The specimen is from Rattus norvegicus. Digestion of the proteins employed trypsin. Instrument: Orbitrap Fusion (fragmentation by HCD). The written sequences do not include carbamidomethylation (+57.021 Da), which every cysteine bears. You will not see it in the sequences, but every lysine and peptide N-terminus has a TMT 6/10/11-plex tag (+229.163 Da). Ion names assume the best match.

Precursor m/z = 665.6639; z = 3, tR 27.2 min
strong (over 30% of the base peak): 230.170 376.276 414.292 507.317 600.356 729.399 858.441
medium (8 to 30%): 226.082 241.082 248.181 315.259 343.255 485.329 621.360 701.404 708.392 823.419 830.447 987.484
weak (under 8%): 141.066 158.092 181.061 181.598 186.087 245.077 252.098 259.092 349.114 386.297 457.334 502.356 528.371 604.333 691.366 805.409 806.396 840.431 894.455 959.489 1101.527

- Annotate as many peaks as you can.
  376.276 → y1 +K
507.317 → y2 +M
621.360 → y3 +N
708.392 → y4 +S
823.419 → y5 +D
894.455 → y6 +A
343.255 → b1 +L
414.292 → b2 +A
485.329 → b3 +A
600.356 → b4 +D
729.399 → b5 +E
858.441 → b6 +E
987.484 → b7 +E
1101.527 → b8 +N
604.333 → y3-NH3
691.366 → y4-NH3
805.409 → y5-H2O
806.396 → y5-NH3
840.431 → b6-H2O
315.259 → a1
386.297 → a2
457.334 → a3
701.404 → a5
830.447 → a6
959.489 → a7
158.092 → internal-NA-CO
186.087 → internal-NA
241.082 → internal-EE-H2O
245.077 → internal-DE
259.092 → internal-EE
230.170 → intact tag

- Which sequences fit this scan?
  LAADEEENADSNMK
Confidence: 0.99

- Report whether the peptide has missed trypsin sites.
  None were missed.

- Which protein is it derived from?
  Transferrin receptor protein 1 (Tfrc, Q99376), residues 40 to 53.

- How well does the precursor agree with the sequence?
  theoretical_mz=665.6629; error=+1.5 ppm.

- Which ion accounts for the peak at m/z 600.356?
  Peak at m/z 600.356, assigned b4: the first 4 residues (LAAD), charge 1+.